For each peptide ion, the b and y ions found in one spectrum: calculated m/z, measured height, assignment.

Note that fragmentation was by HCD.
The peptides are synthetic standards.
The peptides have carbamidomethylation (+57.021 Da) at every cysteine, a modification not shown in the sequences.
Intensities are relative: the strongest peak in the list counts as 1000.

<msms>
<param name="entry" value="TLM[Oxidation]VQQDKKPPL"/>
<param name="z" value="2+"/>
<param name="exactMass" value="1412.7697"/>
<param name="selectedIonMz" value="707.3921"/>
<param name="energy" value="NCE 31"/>
<mzs>215.1390 229.1547 326.2074 362.1744 454.3024 461.2428 477.2744 526.8086 582.3973 589.3014 593.3184 600.3263 641.8448 656.8683 697.4243 825.4828 832.3869 953.5414 960.4819 1052.6099 1088.5769 1185.6296 1199.6453</mzs>
<intensities>80 220 1000 130 70 50 20 30 40 50 50 200 20 30 30 40 40 60 20 60 230 20 20</intensities>
<ann>"b2" "y2" "y3" "b3" "y4" "b4" "y8^2" "y9^2" "y5" "b5" "b10^2" "y10^2" "b11^2" "y11^2" "y6" "y7" "b7" "y8" "b8" "y9" "b9" "b10" "y10"</ann>
</msms>

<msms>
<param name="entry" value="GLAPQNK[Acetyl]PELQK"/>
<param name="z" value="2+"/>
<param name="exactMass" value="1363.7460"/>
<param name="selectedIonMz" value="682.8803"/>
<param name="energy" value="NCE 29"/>
<mzs>147.1128 171.1128 242.1499 275.1714 388.2554 513.7825 562.3090 581.3042 597.8275 614.3508 751.4097 784.4564 848.4625 898.4993 977.5051 1026.5579 1123.6106 1194.6477</mzs>
<intensities>60 110 50 20 30 20 1000 20 150 140 20 30 40 80 20 20 170 20</intensities>
<ann>"y1" "b2" "b3" "y2" "y3" "y8^2" "y9^2" "b6" "y10^2" "y5" "b7" "y6" "b8" "y7" "b9" "y8" "y9" "y10"</ann>
</msms>

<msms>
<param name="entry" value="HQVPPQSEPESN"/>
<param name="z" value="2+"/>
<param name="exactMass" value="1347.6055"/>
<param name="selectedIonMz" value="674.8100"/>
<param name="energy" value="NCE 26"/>
<mzs>133.0608 220.0928 266.1248 365.1932 446.1881 687.3573 774.3893 903.4319 984.4269 1129.5272 1216.5593</mzs>
<intensities>50 210 100 330 940 140 70 1000 390 210 40</intensities>
<ann>"y1" "y2" "b2" "b3" "y4" "b6" "b7" "b8" "y9" "b10" "b11"</ann>
</msms>

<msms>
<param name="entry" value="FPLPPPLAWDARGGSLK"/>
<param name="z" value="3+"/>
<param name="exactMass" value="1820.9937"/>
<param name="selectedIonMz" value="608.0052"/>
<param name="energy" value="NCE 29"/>
<mzs>147.1128 245.1284 344.7086 358.2125 455.2653 635.8488 684.3751 688.4100 732.9016 789.4435 803.4370 837.9699 838.4514 989.5163 1060.5535 1270.6902 1367.7430</mzs>
<intensities>30 200 70 100 20 110 380 30 1000 130 20 10 20 20 10 30 30</intensities>
<ann>"y1" "b2" "y7^2" "b3" "b4" "y12^2" "y13^2" "y7" "y14^2" "y15^2" "y8" "y16^2" "b16^2" "y9" "y10" "y12" "y13"</ann>
</msms>